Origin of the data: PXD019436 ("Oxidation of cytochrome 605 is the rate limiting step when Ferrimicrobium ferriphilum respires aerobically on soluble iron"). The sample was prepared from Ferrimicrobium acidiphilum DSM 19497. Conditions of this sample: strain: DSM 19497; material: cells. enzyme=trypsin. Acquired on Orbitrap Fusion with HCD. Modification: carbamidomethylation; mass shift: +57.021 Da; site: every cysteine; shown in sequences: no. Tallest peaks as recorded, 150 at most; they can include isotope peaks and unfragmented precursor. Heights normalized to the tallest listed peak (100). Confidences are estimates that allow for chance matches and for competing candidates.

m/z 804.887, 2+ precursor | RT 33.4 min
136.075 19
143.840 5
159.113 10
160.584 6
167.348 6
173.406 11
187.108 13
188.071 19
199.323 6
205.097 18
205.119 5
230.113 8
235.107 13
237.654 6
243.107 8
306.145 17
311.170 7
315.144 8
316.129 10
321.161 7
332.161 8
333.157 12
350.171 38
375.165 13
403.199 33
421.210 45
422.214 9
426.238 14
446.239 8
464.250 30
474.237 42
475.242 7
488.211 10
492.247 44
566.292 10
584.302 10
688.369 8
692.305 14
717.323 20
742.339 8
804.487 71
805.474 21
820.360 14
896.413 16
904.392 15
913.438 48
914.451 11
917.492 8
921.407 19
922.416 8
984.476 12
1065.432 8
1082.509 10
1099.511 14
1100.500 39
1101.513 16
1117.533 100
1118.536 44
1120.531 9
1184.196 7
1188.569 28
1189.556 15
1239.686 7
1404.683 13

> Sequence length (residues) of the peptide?
Its length is 15 residues.

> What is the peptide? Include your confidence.
SVYAAPVTQSASNQW, probability 99%

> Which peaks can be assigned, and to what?
136.075 immonium Y, 159.113 a2, 187.108 b2, 205.097 y1, 230.113 internal TQ, 235.107 internal YA, 243.107 internal NQ, 306.145 internal YAA, 315.144 y2-H2O, 316.129 y2-NH3, 332.161 b3-H2O, 333.157 y2, 350.171 b3, 403.199 b4-H2O, 421.210 b4, 422.214 b4 13C, 426.238 internal PVTQ, 464.250 a5, 474.237 b5-H2O, 475.242 b5-H2O 13C, 492.247 b5, 584.302 internal PVTQSA, 688.369 b7, 692.305 y6, 820.360 y7, 904.392 y8-NH3, 921.407 y8, 922.416 y8 13C, 1099.511 y10-H2O, 1100.500 y10-NH3, 1101.513 y10-NH3 13C, 1117.533 y10, 1118.536 y10 13C, 1188.569 y11, 1404.683 b14

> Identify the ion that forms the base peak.
m/z 1117.533 represents y10, namely the last 10 residues (PVTQSASNQW), charge 1+.

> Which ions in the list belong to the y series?
y1, y2, y6, y7, y8, y10 and y11.

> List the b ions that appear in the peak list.
b2, b3, b4, b5, b7 and b14.